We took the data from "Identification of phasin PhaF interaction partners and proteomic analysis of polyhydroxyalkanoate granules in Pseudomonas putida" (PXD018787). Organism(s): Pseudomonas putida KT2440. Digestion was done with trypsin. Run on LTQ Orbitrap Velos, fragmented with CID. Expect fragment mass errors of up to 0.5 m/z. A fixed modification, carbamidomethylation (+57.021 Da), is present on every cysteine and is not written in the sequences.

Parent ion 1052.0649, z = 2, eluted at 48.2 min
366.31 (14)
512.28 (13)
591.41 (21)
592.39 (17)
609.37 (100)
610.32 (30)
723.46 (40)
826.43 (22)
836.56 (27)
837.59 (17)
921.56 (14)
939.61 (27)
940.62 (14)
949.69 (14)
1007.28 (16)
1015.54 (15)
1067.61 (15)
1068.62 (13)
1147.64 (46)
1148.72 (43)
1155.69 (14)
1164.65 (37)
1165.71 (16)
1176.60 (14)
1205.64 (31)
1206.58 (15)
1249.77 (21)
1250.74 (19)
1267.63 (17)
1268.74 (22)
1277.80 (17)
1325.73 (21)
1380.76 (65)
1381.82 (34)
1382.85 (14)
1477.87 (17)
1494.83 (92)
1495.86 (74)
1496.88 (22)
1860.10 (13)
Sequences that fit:
#1 FVLANSGHIQSIINPPGNPK	very likely, 90%
Elemental formula: C95H151N27O27
Theoretical neutral mass: 2102.1273 Da
Precursor mass error: -5.7 ppm
Cleavages seen: 9 of 19
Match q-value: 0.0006
Protein match: Poly(3-hydroxyalkanoate) polymerase 2 (phaC-II, Q88D23)
Residues: 473-492
Protein's organism: Pseudomonas putida
Precursor neutral mass: 2102.115 Da
What each peak is:
y6	609.37
b14	1494.83
b14 isotope	1495.86
b13	1380.76
y11-NH3	1147.64
y7	723.46
y11	1164.65
b13 isotope	1381.82
y6 isotope	610.32
b9	939.61
y8	836.56
b8	826.43
b12-H2O	1249.77
y6-H2O	591.41
b12-H2O isotope	1250.74
b12	1267.63
y8 isotope	837.59
y12	1277.80
b14-NH3	1477.87
y11 isotope	1165.71
b10	1067.61
y9	949.69
b9-H2O	921.56
b9 isotope	940.62
b18	1860.10
y5	512.28